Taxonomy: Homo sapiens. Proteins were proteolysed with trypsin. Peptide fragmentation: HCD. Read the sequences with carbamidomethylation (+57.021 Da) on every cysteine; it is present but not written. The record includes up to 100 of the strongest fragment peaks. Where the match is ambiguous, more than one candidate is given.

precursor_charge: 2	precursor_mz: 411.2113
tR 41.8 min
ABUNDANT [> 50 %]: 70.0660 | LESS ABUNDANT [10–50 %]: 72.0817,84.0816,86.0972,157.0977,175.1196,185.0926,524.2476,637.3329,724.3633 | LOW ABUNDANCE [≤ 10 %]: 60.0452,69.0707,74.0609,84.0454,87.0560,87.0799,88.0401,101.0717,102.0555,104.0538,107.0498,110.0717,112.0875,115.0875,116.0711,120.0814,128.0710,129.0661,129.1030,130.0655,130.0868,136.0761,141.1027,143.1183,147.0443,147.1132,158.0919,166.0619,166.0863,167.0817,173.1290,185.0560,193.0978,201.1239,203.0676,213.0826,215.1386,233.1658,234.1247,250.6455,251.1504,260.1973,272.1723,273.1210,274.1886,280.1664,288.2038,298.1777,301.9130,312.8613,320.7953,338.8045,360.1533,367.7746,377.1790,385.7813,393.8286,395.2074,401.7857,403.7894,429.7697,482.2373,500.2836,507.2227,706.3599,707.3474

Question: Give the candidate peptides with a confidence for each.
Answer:
  PSLFSDR (98%)

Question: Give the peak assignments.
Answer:
- P immonium, 70.0660
- L/I immonium, 86.0972
- y1, 175.1196
- y6, 724.3633
- a2, 157.0977
- b2, 185.0926
- y4, 524.2476
- y5, 637.3329
- F immonium, 120.0814
- b2-H2O, 167.0817
- D immonium, 88.0401
- y3, 377.1790
- b3-H2O, 280.1664
- y1-NH3, 158.0919
- internal SL, 201.1239
- S immonium, 60.0452
- R-NH3 immonium, 112.0875
- internal SD-H2O, 185.0560
- internal SD, 203.0676
- internal SL-CO, 173.1290
- b3, 298.1777
- y3-NH3, 360.1533
- y4-NH3, 507.2227
- y2-NH3, 273.1210
- y6-H2O, 706.3599